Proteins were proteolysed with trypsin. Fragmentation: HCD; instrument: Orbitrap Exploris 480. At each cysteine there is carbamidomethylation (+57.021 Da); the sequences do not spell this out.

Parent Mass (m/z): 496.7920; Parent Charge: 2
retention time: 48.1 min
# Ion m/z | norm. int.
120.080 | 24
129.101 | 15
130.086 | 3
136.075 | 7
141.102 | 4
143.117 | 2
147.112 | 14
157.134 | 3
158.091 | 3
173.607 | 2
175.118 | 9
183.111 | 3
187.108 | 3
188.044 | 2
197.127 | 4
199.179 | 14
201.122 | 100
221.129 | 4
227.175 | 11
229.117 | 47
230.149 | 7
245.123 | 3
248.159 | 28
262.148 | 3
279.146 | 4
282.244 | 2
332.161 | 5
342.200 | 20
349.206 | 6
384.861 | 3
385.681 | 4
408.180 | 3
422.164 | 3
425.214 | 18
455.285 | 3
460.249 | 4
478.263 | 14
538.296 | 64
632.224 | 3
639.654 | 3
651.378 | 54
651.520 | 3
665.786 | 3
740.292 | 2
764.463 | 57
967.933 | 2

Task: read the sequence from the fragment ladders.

Given a precursor m/z of 496.7920 and a charge of 2+, the neutral mass equals 991.569 Da.

y-ion series, C-terminus onward, starting at 19.018 (water plus a proton):
y1 175.118: +156.100 = R
y2 262.148: +87.030 = S
y3 425.214: +163.066 = Y
y4 538.296: +113.082 = L/I
y5 651.378: +113.082 = L/I
y6 764.463: +113.085 = L/I
Spacing between the final y ion and MH+: 228.11 = possibly D + L/I, or E + V

The b series is read from the N-terminus and starts from a proton (1.007):
b2 229.117: +228.110 = possibly D + L/I, or E + V, or M + P
b3 342.200: +113.083 = L/I
b4 455.285: +113.085 = L/I

Sequence with mass gaps: [228.110 Da]LLLYSR. L = Leu or Ile.

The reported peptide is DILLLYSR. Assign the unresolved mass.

228.110: DI, 228.111 by calculation
Total: 991.570 Da calculated, 991.569 Da from the precursor.

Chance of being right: 99%
Fragment matches:
- 136.075: Imm-Y
- 158.091: y1-NH3
- 175.118: y1
- 199.179: internal IL-CO
- 201.122: a2
- 227.175: internal IL
- 229.117: b2
- 245.123: y2-NH3
- 262.148: y2
- 342.200: b3
- 425.214: y3
- 455.285: b4
- 538.296: y4
- 651.378: y5
- 764.463: y6